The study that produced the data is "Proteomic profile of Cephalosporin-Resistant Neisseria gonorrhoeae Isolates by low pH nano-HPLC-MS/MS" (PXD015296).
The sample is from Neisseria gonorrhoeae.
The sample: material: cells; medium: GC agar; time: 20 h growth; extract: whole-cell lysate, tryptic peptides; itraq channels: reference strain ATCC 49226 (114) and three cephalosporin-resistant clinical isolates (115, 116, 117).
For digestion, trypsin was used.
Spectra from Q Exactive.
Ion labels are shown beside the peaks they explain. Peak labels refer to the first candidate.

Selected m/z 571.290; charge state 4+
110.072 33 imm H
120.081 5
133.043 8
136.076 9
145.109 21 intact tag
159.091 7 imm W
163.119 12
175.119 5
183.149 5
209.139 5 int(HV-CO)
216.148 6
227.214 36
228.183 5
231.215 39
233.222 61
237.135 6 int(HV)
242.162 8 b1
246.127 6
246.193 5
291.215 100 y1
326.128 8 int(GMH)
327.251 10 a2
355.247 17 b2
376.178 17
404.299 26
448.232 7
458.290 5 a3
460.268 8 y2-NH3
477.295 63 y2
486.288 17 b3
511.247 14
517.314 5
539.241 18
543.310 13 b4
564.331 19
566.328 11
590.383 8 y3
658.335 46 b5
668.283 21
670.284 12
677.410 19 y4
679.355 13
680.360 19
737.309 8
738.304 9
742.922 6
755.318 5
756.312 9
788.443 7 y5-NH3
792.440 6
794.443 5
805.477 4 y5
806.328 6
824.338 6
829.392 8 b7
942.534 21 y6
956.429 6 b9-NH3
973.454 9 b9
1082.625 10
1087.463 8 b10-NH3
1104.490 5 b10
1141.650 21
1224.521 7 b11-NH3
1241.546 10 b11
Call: [iTRAQ4plex]-PIMGDNGSGMHVHQSIWK[iTRAQ4plex] [99%]
Modifications: an iTRAQ 4-plex tag on the N-terminus and an iTRAQ 4-plex tag on K18
Elemental formula: C94[13C]6H156N28[15N]2O27S2
Calculated monoisotopic mass: 2281.1340 Da
Explained intensity: 50%
Bonds covered: 15 of 17
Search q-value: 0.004
Species: Neisseria gonorrhoeae
Precursor neutral mass: 2281.131 Da
Stretches of unproven order: N6-G7, S8-G9